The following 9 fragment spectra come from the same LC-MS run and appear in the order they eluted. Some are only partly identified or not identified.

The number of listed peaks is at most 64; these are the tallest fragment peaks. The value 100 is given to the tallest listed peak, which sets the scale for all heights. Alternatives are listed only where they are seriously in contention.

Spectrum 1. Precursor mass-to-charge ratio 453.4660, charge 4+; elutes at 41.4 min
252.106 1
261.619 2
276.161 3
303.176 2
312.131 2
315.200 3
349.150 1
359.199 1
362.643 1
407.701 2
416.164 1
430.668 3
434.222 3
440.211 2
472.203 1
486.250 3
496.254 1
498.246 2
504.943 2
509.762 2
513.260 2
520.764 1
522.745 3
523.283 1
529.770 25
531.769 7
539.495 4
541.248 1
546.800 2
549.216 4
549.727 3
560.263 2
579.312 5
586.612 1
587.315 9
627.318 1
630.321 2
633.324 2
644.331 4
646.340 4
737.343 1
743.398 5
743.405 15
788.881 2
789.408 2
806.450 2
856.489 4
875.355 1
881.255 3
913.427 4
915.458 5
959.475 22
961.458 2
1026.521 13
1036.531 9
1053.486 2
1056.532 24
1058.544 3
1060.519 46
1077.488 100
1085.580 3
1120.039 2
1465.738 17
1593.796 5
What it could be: {"GC(+57.02)QPENVILC(+57.02)HGDRR": 0.90}
Interpreted peaks:
486.250 → y4-NH3+
788.881 → y13-NH3++
913.427 → y7+
1026.521 → y8+
1465.738 → y12+
1593.796 → y13+

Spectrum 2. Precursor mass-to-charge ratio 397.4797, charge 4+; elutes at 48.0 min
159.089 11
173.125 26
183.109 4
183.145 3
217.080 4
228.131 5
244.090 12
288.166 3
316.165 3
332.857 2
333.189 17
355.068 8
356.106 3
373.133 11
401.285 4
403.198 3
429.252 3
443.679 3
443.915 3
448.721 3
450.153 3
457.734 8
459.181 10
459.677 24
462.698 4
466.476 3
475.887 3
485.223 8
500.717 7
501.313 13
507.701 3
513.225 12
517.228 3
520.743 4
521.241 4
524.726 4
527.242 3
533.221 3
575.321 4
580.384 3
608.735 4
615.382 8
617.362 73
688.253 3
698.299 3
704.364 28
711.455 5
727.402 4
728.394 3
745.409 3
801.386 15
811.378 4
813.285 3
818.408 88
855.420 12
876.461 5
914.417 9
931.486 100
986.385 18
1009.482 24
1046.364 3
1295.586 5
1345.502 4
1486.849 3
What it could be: {"TGVDIHGPVPLPTKR": 0.60}
Interpreted peaks:
501.313 → y4+
711.455 → y6+
876.461 → b9+

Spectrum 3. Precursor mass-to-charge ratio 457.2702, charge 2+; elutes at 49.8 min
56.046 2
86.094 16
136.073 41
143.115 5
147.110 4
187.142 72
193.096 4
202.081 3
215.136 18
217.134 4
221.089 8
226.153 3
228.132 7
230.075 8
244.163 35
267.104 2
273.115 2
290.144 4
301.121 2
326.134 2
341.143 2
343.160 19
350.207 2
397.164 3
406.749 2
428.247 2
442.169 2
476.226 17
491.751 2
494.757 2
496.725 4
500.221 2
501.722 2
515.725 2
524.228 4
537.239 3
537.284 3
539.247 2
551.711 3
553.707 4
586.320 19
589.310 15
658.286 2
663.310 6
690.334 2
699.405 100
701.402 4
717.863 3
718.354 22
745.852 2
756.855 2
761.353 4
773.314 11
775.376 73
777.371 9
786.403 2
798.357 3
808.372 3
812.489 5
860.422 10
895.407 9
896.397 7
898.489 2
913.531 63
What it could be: {"TLINDIPK": 0.99}
Interpreted peaks:
86.094 → Imm-L/I
147.110 → y1+
187.142 → a2+
215.136 → b2+
228.132 → y4-NH3++
244.163 → y2+
343.160 → internal-IND
350.207 → y6++
406.749 → y7++
586.320 → y5+
699.405 → y6+
812.489 → y7+
913.531 → p+

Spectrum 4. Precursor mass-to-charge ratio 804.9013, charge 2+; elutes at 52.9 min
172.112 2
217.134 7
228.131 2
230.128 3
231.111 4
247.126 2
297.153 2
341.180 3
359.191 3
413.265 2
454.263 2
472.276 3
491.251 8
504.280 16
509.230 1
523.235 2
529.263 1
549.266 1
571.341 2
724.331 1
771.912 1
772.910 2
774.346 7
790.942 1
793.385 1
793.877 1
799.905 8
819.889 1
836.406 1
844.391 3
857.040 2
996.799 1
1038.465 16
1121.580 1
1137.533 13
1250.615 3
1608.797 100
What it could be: {"SLSAIVGEESLSSSDK": 0.90}
Interpreted peaks:
341.180 → b4-H2O+
359.191 → b4+
454.263 → b5-H2O+
472.276 → b5+
523.235 → y5+
571.341 → b6+
1038.465 → y10+
1137.533 → y11+
1250.615 → y12+
1608.797 → p+

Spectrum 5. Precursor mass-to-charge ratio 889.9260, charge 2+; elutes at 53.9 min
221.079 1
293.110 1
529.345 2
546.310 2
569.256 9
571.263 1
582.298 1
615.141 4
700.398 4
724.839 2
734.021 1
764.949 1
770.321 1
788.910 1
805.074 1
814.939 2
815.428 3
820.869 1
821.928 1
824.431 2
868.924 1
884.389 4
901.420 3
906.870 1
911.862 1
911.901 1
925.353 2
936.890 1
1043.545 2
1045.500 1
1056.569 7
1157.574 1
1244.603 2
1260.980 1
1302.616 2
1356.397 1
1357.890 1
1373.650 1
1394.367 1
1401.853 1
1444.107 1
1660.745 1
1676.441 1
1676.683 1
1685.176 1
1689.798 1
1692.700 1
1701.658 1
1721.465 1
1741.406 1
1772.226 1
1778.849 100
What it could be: {"EYLESNDIDPEVVTR": 0.90}
Interpreted peaks:
293.110 → b2+
700.398 → y6+
815.428 → y7+
1043.545 → y9+
1157.574 → y10+
1244.603 → y11+
1373.650 → y12+
1778.849 → p+

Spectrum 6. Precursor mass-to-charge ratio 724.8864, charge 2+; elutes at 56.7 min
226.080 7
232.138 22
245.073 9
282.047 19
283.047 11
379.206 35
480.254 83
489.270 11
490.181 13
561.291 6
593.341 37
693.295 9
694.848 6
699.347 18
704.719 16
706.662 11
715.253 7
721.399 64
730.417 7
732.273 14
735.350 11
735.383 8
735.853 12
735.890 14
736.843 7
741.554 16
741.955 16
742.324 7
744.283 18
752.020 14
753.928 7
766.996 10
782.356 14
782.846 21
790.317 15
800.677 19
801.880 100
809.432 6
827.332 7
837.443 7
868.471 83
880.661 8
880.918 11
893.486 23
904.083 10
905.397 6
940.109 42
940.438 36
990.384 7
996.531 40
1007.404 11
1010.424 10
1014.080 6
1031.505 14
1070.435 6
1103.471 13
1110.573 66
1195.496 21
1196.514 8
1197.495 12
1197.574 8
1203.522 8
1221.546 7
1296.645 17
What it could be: {"VEEVVYQLSGGIR": 0.90}
Interpreted peaks:
489.270 → y5+
730.417 → y7+
893.486 → y8+

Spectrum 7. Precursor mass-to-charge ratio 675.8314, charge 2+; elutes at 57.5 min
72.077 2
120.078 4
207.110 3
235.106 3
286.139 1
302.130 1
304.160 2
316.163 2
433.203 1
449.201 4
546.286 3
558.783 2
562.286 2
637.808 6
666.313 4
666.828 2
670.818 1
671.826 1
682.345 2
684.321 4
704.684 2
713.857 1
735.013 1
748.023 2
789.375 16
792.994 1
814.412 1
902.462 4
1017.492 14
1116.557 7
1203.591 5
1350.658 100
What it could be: {"FSVDINEIEER": 0.99}
Interpreted peaks:
207.110 → a2+
235.106 → b2+
304.160 → y2+
316.163 → b3-H2O+
433.203 → y3+
449.201 → b4+
546.286 → y4+
558.783 → y9++
562.286 → b5+
666.828 → p-H2O++
789.375 → y6+
902.462 → y7+
1017.492 → y8+
1116.557 → y9+
1203.591 → y10+
1350.658 → p+

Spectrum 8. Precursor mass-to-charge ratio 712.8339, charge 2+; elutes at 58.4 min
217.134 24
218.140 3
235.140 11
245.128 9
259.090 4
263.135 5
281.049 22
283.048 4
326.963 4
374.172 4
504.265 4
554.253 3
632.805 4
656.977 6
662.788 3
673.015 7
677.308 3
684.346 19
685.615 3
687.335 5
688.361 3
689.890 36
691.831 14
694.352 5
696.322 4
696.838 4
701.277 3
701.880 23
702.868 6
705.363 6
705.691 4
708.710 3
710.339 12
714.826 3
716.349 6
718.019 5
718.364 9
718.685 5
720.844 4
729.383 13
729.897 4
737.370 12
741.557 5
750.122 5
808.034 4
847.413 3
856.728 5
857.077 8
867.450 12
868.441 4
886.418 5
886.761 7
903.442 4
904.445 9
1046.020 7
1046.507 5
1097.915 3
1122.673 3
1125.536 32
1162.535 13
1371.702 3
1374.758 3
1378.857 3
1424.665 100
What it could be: {"YVEEWLEVDDK": 0.90}
Interpreted peaks:
235.140 → a2+
245.128 → b2-H2O+
263.135 → b2+
374.172 → b3-H2O+
718.364 → y6+
886.418 → y7-H2O+
904.445 → y7+
1162.535 → y9+
1424.665 → p+

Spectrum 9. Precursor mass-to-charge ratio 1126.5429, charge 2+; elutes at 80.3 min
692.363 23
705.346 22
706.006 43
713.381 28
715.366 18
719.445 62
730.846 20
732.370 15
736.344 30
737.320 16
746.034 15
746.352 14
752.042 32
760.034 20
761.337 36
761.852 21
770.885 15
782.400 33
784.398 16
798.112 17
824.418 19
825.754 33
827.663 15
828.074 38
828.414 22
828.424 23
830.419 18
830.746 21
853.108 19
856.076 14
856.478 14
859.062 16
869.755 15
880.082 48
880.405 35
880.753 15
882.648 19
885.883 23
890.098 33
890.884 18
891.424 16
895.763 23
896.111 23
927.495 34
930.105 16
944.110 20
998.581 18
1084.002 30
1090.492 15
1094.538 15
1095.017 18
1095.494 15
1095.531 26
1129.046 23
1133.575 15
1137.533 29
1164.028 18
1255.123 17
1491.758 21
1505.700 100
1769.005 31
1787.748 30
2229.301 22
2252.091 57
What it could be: {"ETDELTVEQIEDIENSFLK": 0.60}
Interpreted peaks:
782.400 → y13++
824.418 → y14-NH3++
1094.538 → y9+
2252.091 → p+

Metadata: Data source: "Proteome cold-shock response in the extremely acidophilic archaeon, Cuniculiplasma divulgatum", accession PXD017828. In terms of species, the sample is from Cuniculiplasma divulgatum. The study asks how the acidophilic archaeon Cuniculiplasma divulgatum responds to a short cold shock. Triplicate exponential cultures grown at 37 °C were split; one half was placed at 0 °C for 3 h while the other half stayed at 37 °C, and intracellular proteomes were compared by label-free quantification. Experimental condition: strain: S5 (JCM 30642T); material: cells; medium: modified DSMZ medium 88. The protease used was trypsin.